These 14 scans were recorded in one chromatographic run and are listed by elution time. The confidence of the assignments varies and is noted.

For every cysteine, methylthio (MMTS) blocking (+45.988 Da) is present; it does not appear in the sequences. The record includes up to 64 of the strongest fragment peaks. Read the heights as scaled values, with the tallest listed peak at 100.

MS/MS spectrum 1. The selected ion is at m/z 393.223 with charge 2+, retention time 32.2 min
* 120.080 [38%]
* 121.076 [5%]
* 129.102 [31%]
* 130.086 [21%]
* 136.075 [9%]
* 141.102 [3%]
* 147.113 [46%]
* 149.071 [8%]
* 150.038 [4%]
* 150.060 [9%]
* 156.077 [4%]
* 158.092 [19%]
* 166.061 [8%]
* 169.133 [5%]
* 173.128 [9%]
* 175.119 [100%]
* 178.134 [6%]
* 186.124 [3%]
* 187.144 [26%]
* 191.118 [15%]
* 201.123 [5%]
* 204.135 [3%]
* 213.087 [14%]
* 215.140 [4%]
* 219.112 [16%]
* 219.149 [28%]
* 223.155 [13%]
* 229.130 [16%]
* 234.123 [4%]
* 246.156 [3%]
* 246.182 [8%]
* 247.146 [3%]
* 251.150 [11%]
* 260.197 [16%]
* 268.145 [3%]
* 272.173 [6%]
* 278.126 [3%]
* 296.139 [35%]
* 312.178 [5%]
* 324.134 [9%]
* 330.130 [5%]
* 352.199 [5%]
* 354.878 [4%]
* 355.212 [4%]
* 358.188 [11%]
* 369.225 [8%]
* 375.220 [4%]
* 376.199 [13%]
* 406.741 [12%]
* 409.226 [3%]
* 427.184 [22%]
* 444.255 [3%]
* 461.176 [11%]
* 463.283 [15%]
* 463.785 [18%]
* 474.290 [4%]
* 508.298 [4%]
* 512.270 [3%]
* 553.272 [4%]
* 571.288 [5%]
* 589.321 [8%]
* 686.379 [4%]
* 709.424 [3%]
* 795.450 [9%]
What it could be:
  VPDVDIK - high, 90%
Peak assignments: 129.102: y1-18, 130.086: y1-17, 147.113: y1, 169.133: a2, 260.197: y2, 375.220: y3, 474.290: y4, 589.321: y5, 686.379: y6

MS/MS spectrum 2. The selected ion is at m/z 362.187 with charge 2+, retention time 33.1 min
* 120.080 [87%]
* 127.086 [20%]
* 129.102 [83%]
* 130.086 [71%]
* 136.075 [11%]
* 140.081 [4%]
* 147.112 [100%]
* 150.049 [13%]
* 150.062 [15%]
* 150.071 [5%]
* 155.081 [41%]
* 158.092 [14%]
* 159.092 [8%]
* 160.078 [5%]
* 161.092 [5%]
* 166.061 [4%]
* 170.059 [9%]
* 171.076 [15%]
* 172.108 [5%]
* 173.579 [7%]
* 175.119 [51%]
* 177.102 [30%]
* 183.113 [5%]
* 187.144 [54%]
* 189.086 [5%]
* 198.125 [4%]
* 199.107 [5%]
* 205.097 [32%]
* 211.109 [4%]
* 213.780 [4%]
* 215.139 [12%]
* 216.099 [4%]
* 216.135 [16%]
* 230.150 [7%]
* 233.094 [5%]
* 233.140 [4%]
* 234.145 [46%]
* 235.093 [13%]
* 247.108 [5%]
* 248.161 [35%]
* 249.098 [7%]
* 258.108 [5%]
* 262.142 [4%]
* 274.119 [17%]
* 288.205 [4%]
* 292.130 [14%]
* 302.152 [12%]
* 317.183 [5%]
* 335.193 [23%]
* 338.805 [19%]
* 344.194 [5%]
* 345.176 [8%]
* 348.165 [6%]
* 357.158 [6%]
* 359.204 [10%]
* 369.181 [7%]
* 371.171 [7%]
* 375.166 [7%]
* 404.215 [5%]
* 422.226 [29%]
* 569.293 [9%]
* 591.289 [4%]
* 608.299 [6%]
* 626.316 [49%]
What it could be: unknown

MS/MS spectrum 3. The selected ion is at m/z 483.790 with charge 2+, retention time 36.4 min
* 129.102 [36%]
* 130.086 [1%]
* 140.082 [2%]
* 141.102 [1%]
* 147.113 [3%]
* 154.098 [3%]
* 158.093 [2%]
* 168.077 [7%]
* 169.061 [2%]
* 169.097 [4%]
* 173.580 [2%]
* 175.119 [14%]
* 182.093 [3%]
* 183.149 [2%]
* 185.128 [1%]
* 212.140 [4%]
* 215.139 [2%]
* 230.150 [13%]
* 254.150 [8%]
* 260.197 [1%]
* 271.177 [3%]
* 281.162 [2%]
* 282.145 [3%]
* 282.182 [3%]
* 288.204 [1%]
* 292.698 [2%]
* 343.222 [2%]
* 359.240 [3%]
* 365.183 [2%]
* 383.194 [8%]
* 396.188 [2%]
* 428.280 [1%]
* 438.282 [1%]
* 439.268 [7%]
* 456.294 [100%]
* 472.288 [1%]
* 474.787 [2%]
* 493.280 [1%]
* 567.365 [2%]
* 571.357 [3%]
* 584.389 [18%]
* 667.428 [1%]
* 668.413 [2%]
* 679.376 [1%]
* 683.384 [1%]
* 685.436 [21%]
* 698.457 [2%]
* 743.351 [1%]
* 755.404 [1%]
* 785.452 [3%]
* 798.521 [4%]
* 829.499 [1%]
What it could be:
  QLGPAQPKK - very low, 30%
  KPLQDIPR - very low, 15%
Peak assignments (first sequence): 129.102: y1-18, 130.086: y1-17, 147.113: y1, 271.177: a3, 281.162: b3-18, 282.145: b3-17, 474.787: p-18(2+), 571.357: y5, 668.413: y6

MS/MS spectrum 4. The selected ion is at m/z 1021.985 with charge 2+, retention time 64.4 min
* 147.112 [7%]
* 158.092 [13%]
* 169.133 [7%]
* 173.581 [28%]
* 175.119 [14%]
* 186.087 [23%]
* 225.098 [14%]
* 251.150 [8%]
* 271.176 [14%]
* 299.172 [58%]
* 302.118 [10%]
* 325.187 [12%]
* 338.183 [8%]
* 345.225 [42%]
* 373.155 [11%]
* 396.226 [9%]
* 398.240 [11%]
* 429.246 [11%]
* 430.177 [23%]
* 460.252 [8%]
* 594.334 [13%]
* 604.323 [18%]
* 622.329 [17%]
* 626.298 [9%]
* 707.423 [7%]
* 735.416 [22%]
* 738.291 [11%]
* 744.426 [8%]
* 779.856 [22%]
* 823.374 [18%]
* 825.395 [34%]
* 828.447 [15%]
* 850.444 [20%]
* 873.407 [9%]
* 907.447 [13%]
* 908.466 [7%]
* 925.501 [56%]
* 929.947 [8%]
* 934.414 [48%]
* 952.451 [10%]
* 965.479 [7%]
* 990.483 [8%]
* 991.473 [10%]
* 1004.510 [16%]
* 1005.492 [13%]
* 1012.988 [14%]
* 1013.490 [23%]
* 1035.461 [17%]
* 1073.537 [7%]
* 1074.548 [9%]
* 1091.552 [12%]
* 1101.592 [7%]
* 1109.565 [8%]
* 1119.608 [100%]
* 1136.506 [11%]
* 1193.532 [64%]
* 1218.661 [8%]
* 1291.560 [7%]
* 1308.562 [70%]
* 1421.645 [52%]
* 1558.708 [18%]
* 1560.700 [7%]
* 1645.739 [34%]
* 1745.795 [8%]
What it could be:
  NALVSHLDGTTPVCEDIGR - very high, 99%
Peak assignments: 158.092: a2, 175.119: y1, 186.087: b2, 225.098: internal SH, 251.150: internal HL, 271.176: a3, 299.172: b3, 338.183: internal SHL, 345.225: y3, 398.240: b4, 460.252: y4, 594.334: a6, 604.323: b6-18, 622.329: b6, 707.423: a7, 735.416: b7, 738.291: y6, 779.856: y14(2+), 823.374: y15(2+), 850.444: b8, 934.414: y8, 1012.988: p-18(2+), 1013.490: p-18(2+) iso1, 1035.461: y9, 1091.552: b11-18, 1109.565: b11, 1136.506: y10, 1193.532: y11, 1308.562: y12, 1421.645: y13, 1558.708: y14, 1645.739: y15

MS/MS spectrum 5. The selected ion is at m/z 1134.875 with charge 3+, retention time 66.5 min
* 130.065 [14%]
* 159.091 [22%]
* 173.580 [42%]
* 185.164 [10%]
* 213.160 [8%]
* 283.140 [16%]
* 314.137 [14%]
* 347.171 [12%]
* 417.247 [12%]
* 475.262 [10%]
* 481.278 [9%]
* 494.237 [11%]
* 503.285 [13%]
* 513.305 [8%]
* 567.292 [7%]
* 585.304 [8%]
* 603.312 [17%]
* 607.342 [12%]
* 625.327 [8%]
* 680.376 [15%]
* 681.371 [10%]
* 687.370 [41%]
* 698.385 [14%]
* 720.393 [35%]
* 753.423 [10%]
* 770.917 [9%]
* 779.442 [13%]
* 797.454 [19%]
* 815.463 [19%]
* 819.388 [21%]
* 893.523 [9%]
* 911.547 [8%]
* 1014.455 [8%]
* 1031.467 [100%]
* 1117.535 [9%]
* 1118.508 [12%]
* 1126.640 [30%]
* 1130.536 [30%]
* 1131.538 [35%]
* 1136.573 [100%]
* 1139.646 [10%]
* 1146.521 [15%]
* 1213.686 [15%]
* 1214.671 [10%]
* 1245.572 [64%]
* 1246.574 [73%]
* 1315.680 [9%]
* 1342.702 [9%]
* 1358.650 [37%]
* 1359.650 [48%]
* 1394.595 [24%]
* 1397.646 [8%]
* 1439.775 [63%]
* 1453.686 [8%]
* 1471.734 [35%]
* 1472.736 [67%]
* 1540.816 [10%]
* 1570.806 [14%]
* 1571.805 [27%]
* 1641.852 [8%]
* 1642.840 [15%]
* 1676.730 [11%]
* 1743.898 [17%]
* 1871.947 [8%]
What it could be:
  AFQFVETHGEVCPANWTPESPTIKPSPTASK - high, 90%
Peak assignments: 159.091: Imm-W, 283.140: internal PAN, 314.137: internal PES, 347.171: b3, 494.237: b4, 503.285: y5, 607.342: y12(2+), 687.370: y7, 720.393: y14(2+), 770.917: y15(2+), 797.454: y8-18, 815.463: y8, 1126.640: y11, 1146.521: b10, 1213.686: y12, 1245.572: b11, 1246.574: b11 iso1, 1342.702: y13, 1358.650: b24(2+), 1394.595: b12, 1439.775: y14, 1540.816: y15, 1676.730: b15
Another precursor seems to contribute: LVGQGATAVLLDVPDSEGEAQAK, charge 2, m/z 1134.59; its peaks: 213.160: b2, 417.247: y4, 603.312: y6, 698.385: b8, 819.388: y8, 1031.467: y10, 1130.536: y11, 1471.734: y14, 1570.806: y15

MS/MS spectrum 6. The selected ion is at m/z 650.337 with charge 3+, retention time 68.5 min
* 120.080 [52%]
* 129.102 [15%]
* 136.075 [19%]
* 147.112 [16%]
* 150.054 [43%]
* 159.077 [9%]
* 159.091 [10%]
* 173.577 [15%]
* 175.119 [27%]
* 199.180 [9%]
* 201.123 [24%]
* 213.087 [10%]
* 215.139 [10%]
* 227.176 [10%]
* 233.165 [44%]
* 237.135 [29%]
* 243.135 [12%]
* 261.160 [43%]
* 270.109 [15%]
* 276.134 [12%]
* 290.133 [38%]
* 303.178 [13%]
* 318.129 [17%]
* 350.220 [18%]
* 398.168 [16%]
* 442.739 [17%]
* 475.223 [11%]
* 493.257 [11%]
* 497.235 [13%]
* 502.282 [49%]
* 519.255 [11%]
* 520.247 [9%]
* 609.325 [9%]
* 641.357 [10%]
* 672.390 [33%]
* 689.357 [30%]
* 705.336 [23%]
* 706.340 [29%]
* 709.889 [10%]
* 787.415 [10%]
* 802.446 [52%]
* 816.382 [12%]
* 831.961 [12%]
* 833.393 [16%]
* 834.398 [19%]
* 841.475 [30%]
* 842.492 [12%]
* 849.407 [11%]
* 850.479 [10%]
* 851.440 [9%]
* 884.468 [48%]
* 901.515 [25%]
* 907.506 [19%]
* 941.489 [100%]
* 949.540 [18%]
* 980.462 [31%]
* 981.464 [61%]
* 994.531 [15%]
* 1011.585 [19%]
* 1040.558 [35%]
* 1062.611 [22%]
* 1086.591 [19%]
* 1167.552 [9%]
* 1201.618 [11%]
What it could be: unidentified
Seems to contain ions of: FLVGPDGIPVMR, charge 2, m/z 650.86; its peaks: 175.119: y1, 261.160: b2, 502.282: y4, 672.390: y6, 787.415: y7, 884.468: y8, 941.489: y9, 1040.558: y10

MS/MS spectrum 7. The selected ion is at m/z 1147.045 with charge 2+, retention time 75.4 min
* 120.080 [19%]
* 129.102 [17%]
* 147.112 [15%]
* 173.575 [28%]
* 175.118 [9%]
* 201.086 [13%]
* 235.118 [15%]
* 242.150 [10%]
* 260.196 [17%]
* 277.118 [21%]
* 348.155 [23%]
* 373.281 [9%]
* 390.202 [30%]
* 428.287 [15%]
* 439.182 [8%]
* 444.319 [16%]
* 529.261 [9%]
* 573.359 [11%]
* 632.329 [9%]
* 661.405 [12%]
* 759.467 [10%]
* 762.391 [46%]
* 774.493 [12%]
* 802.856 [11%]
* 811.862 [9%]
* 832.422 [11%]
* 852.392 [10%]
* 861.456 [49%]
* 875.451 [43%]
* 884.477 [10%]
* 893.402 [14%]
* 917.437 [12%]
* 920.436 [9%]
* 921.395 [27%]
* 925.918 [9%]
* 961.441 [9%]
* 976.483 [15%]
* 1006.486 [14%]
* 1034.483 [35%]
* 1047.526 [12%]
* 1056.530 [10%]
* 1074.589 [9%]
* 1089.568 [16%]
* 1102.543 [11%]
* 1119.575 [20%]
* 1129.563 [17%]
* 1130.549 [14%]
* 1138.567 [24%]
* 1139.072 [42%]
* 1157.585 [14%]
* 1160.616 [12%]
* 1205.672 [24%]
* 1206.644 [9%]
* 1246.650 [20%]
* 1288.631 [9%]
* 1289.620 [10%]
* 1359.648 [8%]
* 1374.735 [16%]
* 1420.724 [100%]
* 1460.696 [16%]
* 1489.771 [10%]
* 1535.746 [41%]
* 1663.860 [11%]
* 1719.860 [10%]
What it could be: unassigned
Seems to contain ions of: EAFLNTEDKGDSLDSVEALIK, charge 2, m/z 1147.57; its peaks: 147.112: y1, 201.086: b2, 260.196: y2, 348.155: b3, 373.281: y3, 444.319: y4, 573.359: y5, 1246.650: y12, 1489.771: y14, 1719.860: y16

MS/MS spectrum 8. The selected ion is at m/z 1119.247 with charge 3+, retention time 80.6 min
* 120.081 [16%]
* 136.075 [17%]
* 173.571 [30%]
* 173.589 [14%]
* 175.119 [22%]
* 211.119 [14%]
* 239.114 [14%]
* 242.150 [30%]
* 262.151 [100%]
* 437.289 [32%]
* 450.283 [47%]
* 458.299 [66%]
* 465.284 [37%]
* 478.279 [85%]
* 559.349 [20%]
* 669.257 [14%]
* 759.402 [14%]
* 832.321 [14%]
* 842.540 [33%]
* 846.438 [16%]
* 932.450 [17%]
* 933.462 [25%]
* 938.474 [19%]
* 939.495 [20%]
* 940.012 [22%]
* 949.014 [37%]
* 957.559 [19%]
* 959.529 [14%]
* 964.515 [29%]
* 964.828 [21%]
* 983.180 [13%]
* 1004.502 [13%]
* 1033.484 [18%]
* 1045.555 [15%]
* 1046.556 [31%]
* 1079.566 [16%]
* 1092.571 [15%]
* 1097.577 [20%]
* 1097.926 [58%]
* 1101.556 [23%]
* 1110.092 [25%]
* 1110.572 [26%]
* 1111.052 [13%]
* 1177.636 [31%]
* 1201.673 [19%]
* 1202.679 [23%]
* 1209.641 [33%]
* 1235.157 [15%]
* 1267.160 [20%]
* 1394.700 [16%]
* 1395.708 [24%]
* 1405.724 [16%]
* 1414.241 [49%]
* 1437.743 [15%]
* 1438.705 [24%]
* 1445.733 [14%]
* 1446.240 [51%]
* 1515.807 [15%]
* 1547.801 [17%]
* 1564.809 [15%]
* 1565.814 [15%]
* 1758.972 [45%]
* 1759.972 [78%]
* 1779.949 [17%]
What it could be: no confident match

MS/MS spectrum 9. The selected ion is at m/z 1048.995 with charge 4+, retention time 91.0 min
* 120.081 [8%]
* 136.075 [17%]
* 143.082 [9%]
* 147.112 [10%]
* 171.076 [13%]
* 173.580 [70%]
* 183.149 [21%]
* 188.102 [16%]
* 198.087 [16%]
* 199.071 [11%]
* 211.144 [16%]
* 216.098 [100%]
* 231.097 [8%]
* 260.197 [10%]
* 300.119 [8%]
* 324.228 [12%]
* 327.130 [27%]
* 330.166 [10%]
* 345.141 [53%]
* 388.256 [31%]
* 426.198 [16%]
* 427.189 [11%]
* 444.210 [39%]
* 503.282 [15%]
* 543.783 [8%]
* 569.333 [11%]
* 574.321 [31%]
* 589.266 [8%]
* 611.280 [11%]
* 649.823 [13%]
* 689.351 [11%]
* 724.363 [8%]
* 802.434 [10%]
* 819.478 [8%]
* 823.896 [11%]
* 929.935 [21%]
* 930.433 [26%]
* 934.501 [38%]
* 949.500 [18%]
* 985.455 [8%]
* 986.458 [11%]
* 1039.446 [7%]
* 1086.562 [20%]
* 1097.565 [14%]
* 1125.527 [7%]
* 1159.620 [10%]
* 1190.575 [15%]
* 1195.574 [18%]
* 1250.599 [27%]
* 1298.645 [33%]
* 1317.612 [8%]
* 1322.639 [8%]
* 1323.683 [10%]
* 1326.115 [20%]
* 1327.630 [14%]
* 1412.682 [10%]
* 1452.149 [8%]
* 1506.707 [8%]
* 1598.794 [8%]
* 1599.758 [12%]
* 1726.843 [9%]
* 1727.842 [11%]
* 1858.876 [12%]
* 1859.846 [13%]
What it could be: no confident match

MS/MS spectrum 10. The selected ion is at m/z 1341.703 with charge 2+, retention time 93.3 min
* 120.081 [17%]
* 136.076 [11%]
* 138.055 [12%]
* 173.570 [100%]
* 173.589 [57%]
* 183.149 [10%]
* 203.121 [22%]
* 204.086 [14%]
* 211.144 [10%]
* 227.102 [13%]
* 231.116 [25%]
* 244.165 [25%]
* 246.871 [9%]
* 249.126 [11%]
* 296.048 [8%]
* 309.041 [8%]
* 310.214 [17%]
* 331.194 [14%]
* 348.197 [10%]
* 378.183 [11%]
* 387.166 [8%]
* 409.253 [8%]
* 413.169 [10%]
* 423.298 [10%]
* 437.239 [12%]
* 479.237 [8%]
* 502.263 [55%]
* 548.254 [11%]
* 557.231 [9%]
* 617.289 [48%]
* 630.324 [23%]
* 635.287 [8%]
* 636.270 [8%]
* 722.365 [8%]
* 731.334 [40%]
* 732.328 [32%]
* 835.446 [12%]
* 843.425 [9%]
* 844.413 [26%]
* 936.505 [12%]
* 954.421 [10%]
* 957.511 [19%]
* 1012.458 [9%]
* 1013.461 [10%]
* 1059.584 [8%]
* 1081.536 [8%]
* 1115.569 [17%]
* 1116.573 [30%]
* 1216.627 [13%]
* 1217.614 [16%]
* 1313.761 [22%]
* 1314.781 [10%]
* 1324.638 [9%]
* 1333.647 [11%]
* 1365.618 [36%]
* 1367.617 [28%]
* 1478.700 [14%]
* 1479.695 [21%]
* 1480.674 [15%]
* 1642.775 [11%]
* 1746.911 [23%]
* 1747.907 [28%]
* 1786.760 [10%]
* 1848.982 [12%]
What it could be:
  GEPEPIVLTPGTYGLSNALLETPWK - very low, 35%
Peak assignments: 136.076: Imm-Y, 413.169: b4, 722.365: b7, 835.446: b8, 936.505: b9, 1746.911: y16, 1747.907: y16 iso1

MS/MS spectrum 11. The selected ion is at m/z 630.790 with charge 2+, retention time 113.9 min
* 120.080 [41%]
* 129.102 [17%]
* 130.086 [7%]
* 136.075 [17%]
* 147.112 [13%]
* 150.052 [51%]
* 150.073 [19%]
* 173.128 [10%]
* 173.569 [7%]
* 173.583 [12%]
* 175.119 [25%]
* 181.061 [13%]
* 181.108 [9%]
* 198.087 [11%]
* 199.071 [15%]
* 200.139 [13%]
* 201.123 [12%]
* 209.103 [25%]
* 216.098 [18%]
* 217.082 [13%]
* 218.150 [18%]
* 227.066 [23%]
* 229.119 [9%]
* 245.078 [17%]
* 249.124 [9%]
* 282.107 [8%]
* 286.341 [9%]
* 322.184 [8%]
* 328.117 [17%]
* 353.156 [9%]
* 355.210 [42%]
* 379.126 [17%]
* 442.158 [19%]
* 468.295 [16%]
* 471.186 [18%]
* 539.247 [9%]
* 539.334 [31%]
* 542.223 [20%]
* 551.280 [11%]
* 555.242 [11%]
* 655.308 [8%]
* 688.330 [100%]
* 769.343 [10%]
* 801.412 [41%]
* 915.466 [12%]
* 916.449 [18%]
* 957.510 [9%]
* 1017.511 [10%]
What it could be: unassigned

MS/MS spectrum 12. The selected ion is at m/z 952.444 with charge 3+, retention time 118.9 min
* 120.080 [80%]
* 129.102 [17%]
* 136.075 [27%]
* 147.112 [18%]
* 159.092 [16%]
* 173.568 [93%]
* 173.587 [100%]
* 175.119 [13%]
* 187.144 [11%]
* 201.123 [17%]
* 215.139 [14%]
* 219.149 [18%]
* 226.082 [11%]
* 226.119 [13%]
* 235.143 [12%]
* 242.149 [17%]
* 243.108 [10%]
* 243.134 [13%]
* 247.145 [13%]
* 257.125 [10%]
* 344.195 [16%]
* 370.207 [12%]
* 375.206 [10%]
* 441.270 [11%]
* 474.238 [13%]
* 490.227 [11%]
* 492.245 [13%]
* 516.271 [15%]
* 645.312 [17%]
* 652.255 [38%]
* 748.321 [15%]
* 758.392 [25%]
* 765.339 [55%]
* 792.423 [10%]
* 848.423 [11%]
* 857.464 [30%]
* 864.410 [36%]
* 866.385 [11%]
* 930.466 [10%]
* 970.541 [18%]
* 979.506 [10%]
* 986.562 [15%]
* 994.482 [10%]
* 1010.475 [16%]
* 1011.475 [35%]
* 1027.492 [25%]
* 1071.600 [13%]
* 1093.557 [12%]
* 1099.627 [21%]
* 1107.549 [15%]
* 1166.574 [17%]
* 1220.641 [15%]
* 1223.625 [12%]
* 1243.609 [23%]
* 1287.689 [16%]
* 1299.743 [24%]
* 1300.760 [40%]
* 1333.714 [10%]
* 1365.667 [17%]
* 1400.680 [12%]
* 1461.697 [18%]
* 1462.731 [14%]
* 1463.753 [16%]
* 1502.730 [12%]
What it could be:
  VFDQYLNFITLEDDMFVLCNQNK - high, 90%
Peak assignments: 120.080: Imm-F, 129.102: y1-18, 136.075: Imm-Y, 147.112: y1, 219.149: a2, 247.145: b2, 375.206: internal LNF, 490.227: b4, 652.255: y5, 748.321: y6-17, 765.339: y6, 864.410: y7, 1010.475: b8-17, 1011.475: y8, 1027.492: b8, 1223.625: b10-18

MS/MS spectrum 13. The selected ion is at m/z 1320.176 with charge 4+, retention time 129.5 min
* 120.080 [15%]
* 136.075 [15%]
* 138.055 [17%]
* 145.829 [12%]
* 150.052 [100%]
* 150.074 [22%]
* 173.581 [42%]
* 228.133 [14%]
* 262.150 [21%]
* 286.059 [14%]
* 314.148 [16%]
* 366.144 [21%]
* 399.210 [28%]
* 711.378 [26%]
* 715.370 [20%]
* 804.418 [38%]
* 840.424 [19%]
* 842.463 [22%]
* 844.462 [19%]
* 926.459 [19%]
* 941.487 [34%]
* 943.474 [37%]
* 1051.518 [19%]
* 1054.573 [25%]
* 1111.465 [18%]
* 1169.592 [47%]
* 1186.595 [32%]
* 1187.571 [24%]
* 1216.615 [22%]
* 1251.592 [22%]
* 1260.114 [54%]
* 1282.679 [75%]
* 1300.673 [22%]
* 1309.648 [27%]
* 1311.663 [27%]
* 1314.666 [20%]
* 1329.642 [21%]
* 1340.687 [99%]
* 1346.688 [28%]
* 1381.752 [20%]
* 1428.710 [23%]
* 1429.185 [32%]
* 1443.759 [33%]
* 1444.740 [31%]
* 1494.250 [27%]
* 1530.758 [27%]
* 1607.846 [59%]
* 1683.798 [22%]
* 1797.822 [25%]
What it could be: unidentified

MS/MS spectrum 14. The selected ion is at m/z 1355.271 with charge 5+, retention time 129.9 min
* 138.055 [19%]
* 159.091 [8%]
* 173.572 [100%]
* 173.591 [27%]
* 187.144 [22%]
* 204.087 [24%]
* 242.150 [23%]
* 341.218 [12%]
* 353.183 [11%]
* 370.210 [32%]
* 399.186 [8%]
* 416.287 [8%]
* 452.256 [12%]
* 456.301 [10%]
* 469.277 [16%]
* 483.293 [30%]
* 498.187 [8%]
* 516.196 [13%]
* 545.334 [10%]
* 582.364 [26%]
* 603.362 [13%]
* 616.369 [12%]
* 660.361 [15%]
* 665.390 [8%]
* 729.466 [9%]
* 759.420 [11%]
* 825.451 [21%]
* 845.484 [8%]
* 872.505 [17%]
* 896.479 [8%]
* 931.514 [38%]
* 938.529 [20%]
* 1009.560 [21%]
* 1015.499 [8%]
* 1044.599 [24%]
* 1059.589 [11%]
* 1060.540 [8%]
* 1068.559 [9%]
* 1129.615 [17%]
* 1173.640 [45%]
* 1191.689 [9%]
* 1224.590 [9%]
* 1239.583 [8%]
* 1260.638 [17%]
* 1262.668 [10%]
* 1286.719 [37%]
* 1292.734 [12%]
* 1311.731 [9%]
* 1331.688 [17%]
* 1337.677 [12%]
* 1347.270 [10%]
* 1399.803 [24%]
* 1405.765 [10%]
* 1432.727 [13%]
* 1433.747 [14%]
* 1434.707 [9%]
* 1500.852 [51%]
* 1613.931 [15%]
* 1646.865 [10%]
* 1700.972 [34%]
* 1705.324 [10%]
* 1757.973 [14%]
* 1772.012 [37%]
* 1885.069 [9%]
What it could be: no confident match

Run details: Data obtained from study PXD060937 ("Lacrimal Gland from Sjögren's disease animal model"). The sample originates from Mus musculus. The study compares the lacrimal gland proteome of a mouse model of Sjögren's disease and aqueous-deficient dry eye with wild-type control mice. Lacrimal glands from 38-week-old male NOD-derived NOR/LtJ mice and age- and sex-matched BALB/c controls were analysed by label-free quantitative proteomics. Sample conditions: material: lacrimal gland; strain: NOR/LtJ (NOD-derived); health: Sjögren's disease model (dry eye); time: 38 weeks of age; extract: urea lysate, S-Trap tryptic digest. Protease: trypsin. Acquisition details: instrument Orbitrap Fusion ETD, fragmentation HCD.